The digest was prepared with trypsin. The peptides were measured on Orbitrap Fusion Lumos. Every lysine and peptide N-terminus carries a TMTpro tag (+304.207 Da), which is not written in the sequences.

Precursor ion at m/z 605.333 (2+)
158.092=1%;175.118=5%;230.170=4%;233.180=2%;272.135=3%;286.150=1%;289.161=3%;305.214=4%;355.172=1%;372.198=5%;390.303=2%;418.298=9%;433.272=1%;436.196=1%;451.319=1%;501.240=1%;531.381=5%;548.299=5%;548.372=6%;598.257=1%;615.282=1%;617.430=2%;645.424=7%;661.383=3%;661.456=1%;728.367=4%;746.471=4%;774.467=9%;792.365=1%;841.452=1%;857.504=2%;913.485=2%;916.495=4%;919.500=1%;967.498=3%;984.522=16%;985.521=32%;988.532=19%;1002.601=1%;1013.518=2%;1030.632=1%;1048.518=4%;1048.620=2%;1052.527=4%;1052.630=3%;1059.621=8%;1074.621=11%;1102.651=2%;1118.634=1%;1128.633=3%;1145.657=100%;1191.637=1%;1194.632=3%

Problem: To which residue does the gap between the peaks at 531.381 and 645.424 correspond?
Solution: Taking the difference yields 114.043, in agreement with asparagine (N), residue mass 114.043.

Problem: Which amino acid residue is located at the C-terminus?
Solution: It is arginine (R).

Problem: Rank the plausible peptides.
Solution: LLNEM[+15.9949]NR [0.99]

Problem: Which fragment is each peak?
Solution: 158.092 [y1-17], 175.118 [y1], 272.135 [y2-17], 289.161 [y2], 305.214 [intact tag], 372.198 [y3-64], 390.303 [a1], 418.298 [b1], 436.196 [y3], 501.240 [y4-64], 531.381 [b2], 615.282 [y5-64], 617.430 [a3], 645.424 [b3], 728.367 [y6-64], 746.471 [a4], 774.467 [b4], 792.365 [y6], 857.504 [b5-64]

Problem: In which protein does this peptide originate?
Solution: Dipeptidase 1 (Dpep1, P31428), residues 199 to 205.

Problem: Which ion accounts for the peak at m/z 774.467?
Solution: m/z 774.467 represents b4, namely the first 4 residues (LLNE), charge 1+.